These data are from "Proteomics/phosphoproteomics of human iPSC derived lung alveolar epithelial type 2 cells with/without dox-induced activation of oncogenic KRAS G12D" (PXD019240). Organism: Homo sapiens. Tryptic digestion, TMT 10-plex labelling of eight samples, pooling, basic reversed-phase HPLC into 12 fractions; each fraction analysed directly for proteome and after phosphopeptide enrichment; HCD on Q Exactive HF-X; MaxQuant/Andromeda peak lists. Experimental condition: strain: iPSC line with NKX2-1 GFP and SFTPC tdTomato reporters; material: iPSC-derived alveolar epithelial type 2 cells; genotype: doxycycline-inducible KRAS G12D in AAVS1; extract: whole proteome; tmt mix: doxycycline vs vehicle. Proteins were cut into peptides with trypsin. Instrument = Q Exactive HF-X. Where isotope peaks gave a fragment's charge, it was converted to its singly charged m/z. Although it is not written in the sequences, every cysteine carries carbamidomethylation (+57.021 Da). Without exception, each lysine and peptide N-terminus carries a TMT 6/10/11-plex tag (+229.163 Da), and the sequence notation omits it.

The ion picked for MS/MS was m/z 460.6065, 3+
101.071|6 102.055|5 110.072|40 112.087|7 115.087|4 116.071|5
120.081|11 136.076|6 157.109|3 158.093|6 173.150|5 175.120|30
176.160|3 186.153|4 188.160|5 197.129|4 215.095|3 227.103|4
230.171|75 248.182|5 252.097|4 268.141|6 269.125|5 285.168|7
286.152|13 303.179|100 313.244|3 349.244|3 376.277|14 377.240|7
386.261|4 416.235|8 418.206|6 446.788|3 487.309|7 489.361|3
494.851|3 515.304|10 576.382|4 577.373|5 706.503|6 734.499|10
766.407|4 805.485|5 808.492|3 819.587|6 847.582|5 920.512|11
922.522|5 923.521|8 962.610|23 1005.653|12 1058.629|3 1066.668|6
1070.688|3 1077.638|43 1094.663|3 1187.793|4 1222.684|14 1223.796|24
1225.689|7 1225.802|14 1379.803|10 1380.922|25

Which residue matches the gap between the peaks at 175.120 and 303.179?
Observed difference: 128.059. Matching residue: glutamine (Q). Residue mass: 128.059.

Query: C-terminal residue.
R = arginine.

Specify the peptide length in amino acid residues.
Length: 7 residues.

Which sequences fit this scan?
FKIDDQR - 0.99

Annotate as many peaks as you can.
303.179 y2+ | 230.171 intact tag | 1077.638 b5+ | 175.120 y1+ | 962.610 b4+ | 286.152 y2-NH3+ | 120.081 imm(F) | 1379.803 parent+ | 734.499 b2+ | 112.087 imm(R-NH3) | 377.240 b1+ | 285.168 y2-H2O+ | 101.071 imm(Q) | 418.206 y3+ | 706.503 a2+ | 158.093 y1-NH3+ | 819.587 a3+ | 847.582 b3+ | 157.109 y1-H2O+ | 349.244 a1+